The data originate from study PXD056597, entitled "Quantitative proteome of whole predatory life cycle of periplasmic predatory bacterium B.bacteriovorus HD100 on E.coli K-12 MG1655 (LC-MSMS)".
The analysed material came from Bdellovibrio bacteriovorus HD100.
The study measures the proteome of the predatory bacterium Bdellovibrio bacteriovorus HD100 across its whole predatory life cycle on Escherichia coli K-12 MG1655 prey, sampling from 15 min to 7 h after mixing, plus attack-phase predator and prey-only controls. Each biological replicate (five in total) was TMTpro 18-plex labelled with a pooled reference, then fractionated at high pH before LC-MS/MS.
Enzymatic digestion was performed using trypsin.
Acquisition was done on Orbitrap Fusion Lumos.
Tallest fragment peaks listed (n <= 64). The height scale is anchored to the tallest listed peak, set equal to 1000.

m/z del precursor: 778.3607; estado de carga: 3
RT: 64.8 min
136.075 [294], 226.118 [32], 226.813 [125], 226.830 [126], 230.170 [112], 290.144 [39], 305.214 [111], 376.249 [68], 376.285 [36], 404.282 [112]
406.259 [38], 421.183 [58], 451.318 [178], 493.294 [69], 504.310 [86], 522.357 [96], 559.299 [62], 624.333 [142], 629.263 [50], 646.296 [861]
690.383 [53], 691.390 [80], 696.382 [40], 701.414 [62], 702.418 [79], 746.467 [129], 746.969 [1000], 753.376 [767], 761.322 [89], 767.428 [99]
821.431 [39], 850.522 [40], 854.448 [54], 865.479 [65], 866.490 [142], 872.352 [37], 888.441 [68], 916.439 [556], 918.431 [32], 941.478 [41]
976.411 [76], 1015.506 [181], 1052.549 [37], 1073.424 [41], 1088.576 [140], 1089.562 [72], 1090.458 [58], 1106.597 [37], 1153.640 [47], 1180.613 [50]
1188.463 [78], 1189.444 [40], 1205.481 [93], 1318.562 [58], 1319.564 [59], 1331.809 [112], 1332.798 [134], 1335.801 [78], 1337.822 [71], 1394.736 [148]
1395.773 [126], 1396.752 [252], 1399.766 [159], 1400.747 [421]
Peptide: (tmtpro)-TSMEYVLDNSQDPQMDR (0.99)
PTMs: a TMTpro tag on the N-terminus
Cleavages seen: 13 of 16
Organism: Bdellovibrio bacteriovorus
Neutral mass: 2332.060 Da
Order not shown by the fragments: S10-Q11, P13-Q14, D16-R17
Identified fragments: 290.144 [y2]; 421.183 [y3]; 646.296 [y5]; 761.322 [y6]; 976.411 [y8]; 1090.458 [y9]; 1205.481 [y10]; 1318.562 [y11]; 406.259 [b1]; 493.294 [b2]; 624.333 [b3]; 753.376 [b4]; 916.439 [b5]; 1015.506 [b6]; 629.263 [y5-17]; 872.352 [y7-17]; 1073.424 [y9-17]; 1188.463 [y10-17]; 888.441 [a5]; 226.118 [PQ internal]; 136.075 [Imm-Y]; 305.214 [intact tag]; 1319.564 [y11 13C]